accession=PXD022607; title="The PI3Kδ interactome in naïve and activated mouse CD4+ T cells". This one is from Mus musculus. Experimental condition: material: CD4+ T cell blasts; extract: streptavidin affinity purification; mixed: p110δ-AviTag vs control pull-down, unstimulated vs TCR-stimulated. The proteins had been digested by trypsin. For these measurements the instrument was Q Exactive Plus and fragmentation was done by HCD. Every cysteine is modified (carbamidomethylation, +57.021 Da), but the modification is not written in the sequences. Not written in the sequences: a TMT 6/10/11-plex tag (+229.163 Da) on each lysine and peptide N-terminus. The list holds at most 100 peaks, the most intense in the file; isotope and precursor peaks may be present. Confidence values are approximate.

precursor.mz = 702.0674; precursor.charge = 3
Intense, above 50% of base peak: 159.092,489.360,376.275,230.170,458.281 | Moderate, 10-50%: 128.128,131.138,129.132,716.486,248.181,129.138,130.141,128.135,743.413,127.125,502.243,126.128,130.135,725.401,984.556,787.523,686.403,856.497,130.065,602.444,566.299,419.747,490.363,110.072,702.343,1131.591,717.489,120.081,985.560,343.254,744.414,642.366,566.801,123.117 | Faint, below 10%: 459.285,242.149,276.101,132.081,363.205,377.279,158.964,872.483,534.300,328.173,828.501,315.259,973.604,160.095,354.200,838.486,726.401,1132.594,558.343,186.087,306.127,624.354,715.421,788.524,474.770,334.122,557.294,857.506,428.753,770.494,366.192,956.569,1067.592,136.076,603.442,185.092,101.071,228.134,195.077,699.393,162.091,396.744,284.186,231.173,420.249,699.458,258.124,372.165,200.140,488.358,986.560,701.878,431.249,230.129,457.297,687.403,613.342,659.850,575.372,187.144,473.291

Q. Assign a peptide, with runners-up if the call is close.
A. IDPSTLQM(+15.99)WANILK
Match confidence: 99%

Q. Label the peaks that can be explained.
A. 101.071 (Q immonium) | 126.128 (tag reporter) | 127.125 (tag reporter) | 128.128 (tag reporter) | 128.135 (tag reporter) | 129.132 (tag reporter) | 129.138 (tag reporter) | 130.135 (tag reporter) | 130.141 (tag reporter) | 131.138 (tag reporter) | 159.092 (W immonium) | 160.095 (W immonium+i) | 185.092 (internal PS) | 186.087 (internal AN) | 200.140 (internal NI-CO) | 228.134 (internal NI) | 230.129 (internal WA-CO) | 230.170 (cleaved tag) | 231.173 (cleaved tag+i) | 242.149 (internal LQ) | 258.124 (internal WA) | 276.101 (internal QM(+15.99)) | 306.127 (internal M(+15.99)W-CO) | 315.259 (a1) | 334.122 (internal M(+15.99)W) | 343.254 (b1) | 372.165 (internal WAN) | 376.275 (y1) | 377.279 (y1+i) | 458.281 (b2) | 459.285 (b2+i) | 489.360 (y2) | 490.363 (y2+i) | 602.444 (y3) | 603.442 (y3+i) | 624.354 (b4-H2O) | 642.366 (b4) | 699.458 (y4-NH3) | 715.421 (a5) | 716.486 (y4) | 717.489 (y4+i) | 725.401 (b5-H2O) | 726.401 (b5-H2O+i) | 743.413 (b5) | 744.414 (b5+i) | 770.494 (y5-NH3) | 787.523 (y5) | 788.524 (y5+i) | 828.501 (a6) | 838.486 (b6-H2O) | 856.497 (b6) | 857.506 (b6+i) | 956.569 (y6-NH3) | 973.604 (y6) | 984.556 (b7) | 985.560 (b7+i) | 986.560 (b7+2i) | 1067.592 (b8-CH4SO) | 1131.591 (b8) | 1132.594 (b8+i)